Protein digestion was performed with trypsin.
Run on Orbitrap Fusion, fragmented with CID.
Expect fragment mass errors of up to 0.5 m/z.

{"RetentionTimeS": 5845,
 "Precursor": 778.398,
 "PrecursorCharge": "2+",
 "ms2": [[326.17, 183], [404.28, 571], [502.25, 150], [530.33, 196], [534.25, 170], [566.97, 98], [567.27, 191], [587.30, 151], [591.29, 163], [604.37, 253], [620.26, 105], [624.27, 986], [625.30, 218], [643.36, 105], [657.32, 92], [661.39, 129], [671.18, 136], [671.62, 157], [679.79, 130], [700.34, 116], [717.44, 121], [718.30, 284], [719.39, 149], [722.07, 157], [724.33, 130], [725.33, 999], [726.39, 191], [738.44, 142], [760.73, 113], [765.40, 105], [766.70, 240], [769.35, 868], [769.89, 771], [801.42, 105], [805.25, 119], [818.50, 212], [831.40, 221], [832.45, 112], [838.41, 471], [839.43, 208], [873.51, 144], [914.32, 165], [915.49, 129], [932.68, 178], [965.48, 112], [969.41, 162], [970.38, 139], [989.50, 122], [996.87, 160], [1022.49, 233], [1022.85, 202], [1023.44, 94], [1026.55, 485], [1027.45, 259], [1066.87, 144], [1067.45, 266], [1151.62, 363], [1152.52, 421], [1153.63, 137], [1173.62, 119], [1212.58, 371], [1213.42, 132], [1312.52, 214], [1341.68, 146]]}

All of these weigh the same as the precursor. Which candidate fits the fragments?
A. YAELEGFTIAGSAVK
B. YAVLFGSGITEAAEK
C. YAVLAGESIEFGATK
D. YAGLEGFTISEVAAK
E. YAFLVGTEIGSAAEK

D; YAGLEGFTISEVAAK.

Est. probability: 99%
Peak labels: 534.25: b5; 587.30: y6-NH3; 591.29: b6; 604.37: y6; 661.39: y13^2+; 717.44: y7; 738.44: b7; 769.35: parent-H2O^2+; 801.42: y8-NH3; 818.50: y8; 965.48: y9; 1022.49: y10; 1151.62: y11